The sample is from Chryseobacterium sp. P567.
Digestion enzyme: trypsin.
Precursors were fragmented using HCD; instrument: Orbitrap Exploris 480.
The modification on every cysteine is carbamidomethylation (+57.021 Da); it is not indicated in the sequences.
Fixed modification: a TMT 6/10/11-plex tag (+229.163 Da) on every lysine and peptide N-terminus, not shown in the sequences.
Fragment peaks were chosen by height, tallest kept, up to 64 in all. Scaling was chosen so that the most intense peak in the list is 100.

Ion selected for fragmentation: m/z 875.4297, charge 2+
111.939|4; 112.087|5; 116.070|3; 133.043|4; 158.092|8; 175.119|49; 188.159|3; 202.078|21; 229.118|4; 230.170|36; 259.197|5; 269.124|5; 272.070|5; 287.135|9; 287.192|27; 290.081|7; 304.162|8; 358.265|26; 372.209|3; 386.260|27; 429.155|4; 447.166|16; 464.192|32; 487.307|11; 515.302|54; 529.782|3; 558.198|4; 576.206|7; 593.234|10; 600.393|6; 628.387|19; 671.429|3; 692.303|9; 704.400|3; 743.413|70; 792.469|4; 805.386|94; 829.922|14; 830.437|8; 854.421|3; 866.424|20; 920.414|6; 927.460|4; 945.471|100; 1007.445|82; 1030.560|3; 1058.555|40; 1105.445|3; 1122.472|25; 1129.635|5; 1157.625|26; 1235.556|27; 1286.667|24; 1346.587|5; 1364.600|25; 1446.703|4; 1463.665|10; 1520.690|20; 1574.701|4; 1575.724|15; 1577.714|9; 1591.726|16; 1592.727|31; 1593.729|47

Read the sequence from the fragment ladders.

The 2+ precursor ion, m/z 875.4297, has neutral mass 1748.845 Da.

y-ion series, C-terminus onward, starting at 19.018 (water plus a proton):
y1 175.119: +156.101 = R
y2 304.162: +129.043 = E
y3 464.192: +160.030 = C(+57.02)
y4 593.234: +129.042 = E
y5 692.303: +99.069 = V
y6 805.386: +113.083 = L/I
y7 920.414: +115.028 = D
y8 1007.445: +87.031 = S
y9 1122.472: +115.027 = D
y10 1235.556: +113.084 = L/I
y11 1364.600: +129.044 = E
y12 1463.665: +99.065 = V
Interval from the last y ion to the full peptide (MH+): 286.19 = G with the terminal +229.16

b ions read from the N-terminal end; the starting point is a proton (1.007):
b1 287.192: +286.185 = G with the terminal +229.16
b2 386.260: +99.068 = V
b3 515.302: +129.042 = E
b4 628.387: +113.085 = L/I
b5 743.413: +115.026 = D
b7 945.471: +202.058 = perhaps A + M, or D + S (order unknown)
b8 1058.555: +113.084 = L/I
b9 1157.625: +99.070 = V
b10 1286.667: +129.042 = E
b11 1446.703: +160.036 = C(+57.02)
The whole peptide (MH+ - H2O) lies 285.14 above the last b ion, matching perhaps E + R, or V + W (order unknown)

Calculated mass 1748.845 Da; matched peptide GVEIDSDLVECER. Note that the steps do not separate L from I.

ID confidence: almost certain, 99%
Matched peaks: imm(R-NH3) at 112.09, imm(C(cam)) at 133.04, y1-NH3 at 158.09, y1 at 175.12, int VE at 229.12, intact tag at 230.17, a1 at 259.20, int EC-H2O at 272.07, y2-NH3 at 287.14, b1 at 287.19, int EC at 290.08, y2 at 304.16, a2 at 358.27, b2 at 386.26, y3-NH3 at 447.17, y3 at 464.19, a3 at 487.31, b3 at 515.30, y4-NH3 at 576.21, y4 at 593.23, a4 at 600.39, b4 at 628.39, y5 at 692.30, b5 at 743.41, y6 at 805.39, precursor-H2O++ at 866.42, y7 at 920.41, b7-H2O at 927.46, b7 at 945.47, y8 at 1007.45, a8 at 1030.56, b8 at 1058.56, y9-NH3 at 1105.45, y9 at 1122.47, a9 at 1129.64, b9 at 1157.63, y10 at 1235.56, b10 at 1286.67, y11-H2O at 1346.59, y11 at 1364.60, b11 at 1446.70, y12 at 1463.67